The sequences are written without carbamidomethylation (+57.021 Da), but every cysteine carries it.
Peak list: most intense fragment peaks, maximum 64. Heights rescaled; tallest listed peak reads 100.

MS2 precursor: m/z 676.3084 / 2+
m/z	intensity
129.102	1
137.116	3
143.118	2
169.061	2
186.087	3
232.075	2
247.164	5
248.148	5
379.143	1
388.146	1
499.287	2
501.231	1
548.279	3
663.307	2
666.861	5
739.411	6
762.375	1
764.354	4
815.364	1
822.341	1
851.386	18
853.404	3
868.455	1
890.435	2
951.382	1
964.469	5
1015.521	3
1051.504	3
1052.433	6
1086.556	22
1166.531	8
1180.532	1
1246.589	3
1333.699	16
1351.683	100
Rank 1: GQDSLSTDTGQSR
P(correct): 99%
Other contenders: none found
Modifications: none
Chemical formula: C51H86N18O25
Error: +0.8 ppm
Cleavages seen: 7 of 12
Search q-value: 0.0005
From protein: FHF complex subunit HOOK interacting protein 2A (FHIP2A, Q5W0V3)
Protein positions: 196-208
Protein's organism: Homo sapiens
Order not fixed by the main ion series: G1-Q2, T9-R13
Interpreted peaks:
129.102	1	unassigned
137.116	3	unassigned
143.118	2	unassigned
169.061	2	b(2)-NH3
186.087	3	b(2)
232.075	2	unassigned
247.164	5	unassigned
248.148	5	unassigned
379.143	1	unassigned
388.146	1	b(4)
499.287	2	unassigned
501.231	1	b(5)
548.279	3	y(5)
663.307	2	y(6)
666.861	5	unassigned
739.411	6	unassigned
762.375	1	unassigned
764.354	4	y(7)
815.364	1	unassigned
822.341	1	unassigned
851.386	18	y(8)
853.404	3	unassigned
868.455	1	unassigned
890.435	2	unassigned
951.382	1	unassigned
964.469	5	y(9)
1015.521	3	unassigned
1051.504	3	y(10)
1052.433	6	unassigned
1086.556	22	unassigned
1166.531	8	y(11)
1180.532	1	unassigned
1246.589	3	unassigned
1333.699	16	unassigned
1351.683	100	unassigned

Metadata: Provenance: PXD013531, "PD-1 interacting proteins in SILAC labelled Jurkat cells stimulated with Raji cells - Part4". The sample analysed here came from Homo sapiens. Conditions of this sample: strain: Jurkat T cells with heavy-labelled Raji B cells; material: PD-1-OST affinity-purified complexes from cell lysate; extract: Strep-Tactin affinity purification. For digestion, trypsin was used. The peptides were measured on Orbitrap Fusion Lumos. Multiply charged fragments may be listed at their singly charged m/z, since the data were charge-deconvoluted.